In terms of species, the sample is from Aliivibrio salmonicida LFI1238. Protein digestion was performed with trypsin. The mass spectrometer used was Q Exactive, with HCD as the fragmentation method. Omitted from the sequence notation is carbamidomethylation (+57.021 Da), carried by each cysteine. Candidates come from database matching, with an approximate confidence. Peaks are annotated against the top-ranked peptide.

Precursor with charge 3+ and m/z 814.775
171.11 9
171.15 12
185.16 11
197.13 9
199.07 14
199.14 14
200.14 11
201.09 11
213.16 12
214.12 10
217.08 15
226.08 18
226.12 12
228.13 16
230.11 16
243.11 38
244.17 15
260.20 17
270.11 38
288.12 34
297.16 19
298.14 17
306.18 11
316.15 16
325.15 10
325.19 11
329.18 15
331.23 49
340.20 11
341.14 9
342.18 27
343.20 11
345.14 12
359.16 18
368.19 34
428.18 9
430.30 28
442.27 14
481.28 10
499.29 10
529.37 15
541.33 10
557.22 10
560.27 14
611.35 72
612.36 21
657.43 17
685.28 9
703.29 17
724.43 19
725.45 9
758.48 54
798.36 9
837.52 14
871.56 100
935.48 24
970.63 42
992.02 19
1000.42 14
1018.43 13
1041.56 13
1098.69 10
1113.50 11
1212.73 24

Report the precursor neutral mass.
2441.303 Da; that is (m/z − 1.00728) times 3.

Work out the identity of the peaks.
* 260.20 = y2 +IK
* 331.23 = y3 +A
* 430.30 = y4 +V
* 529.37 = y5 +V
* 657.43 = y6 +Q
* 758.48 = y7 +T
* 871.56 = y8 +L
* 970.63 = y9 +V
* 1098.69 = y10 +Q
* 1212.73 = y11 +N
* 288.12 = b3 +ASE
* 359.16 = b4 +A
* 703.29 = b7 +SEQ
* 1018.43 = b10 +IDS
* 541.33 = y10-17(2+)
* 270.11 = b3-18
* 341.14 = b4-18
* 428.18 = b5-18
* 557.22 = b6-18
* 685.28 = b7-18
* 798.36 = b8-18
* 1000.42 = b10-18
* 1113.50 = b11-18
* 171.11 = internal VA
* 171.15 = internal VV-28
* 185.16 = internal LV-28
* 199.07 = internal SE-18
* 199.14 = internal VV
* 200.14 = internal QV-28
* 201.09 = internal EA
* 213.16 = internal LV
* 214.12 = internal VN
* 217.08 = internal SE
* 228.13 = internal QV
* 230.11 = internal TQ
* 243.11 = internal NQ
* 298.14 = internal IDS-18
* 316.15 = internal IDS
* 325.19 = internal LTQ-18
* 329.18 = internal TQV
* 342.18 = internal VNQ
* 343.20 = internal LTQ
* 345.14 = internal SEQ
* 442.27 = internal QVLT

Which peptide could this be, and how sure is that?
ASEASEQIDSLVNQVLTQVVAIK
Certainty: very strong, 99%
Runners-up: none

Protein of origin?
Methyl-accepting chemotaxis protein (VSAL_I2075, B6EI23), residues 182 to 204.

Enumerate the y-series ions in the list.
y2, y3, y4, y5, y6, y7, y8, y9, y10 and y11.

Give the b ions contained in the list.
b3, b4, b7 and b10.